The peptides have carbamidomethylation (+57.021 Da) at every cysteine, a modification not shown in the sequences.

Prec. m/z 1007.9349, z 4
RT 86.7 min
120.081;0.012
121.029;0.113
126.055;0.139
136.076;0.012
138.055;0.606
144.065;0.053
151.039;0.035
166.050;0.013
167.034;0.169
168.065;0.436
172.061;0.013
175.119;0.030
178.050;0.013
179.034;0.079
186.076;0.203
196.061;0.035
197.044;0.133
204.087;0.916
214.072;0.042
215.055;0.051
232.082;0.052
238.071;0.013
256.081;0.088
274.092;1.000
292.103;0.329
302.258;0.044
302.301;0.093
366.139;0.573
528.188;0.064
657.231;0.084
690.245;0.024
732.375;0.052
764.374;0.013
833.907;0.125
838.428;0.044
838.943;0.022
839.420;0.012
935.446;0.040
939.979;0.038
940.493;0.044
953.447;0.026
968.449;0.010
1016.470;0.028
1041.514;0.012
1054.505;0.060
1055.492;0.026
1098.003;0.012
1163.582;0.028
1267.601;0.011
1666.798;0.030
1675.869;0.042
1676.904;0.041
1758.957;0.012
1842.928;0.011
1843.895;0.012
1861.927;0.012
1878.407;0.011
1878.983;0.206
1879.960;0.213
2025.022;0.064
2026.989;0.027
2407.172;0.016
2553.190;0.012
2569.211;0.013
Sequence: VLPVN(+2350.83)VTDYCQLVR with an M+2 precursor
Confidence in the match: very likely, 90%
Could also be: none
Elemental formula: C164H268N26O87S; Intensity explained: 72%; Cleavages seen: 6 of 13; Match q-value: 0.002; Protein match: Fibrillin-1 (FBN1, P35555); Protein positions: 444-457; Protein's organism: Homo sapiens; Measured neutral mass: 4027.710 Da (M+2 peak); Order taken from the database: V1-L2, P3-V4, N5-V6, Y9-V13
Assigned peaks: 274.092: ox NeuAc-H2O, 204.087: ox HexNAc, 138.055: ox HexNAc fragment, 366.139: ox HexHexNAc, 168.065: ox HexNAc-2H2O, 292.103: ox NeuAc, 1878.983: Y1, 186.076: ox HexNAc-H2O, 657.231: ox HexHexNAcNeuAc, 2025.022: Y1+Fuc, 528.188: ox Hex2HexNAc, 1054.505: y8, 144.065: ox HexNAc fragment, 732.375: y12++, 838.428: y6, 1675.869: Y0, 935.446: y7-H2O, 939.979: Y1++, 175.119: y1, 953.447: y7, 136.076: immonium Y, 1041.514: Y2++, 1267.601: y10

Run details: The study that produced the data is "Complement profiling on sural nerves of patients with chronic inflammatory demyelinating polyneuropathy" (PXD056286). Species sampled: Homo sapiens. Recorded for this sample: material: sural nerve. Proteolysis: trypsin. MS2 spectra: HCD, acquired on Q Exactive HF.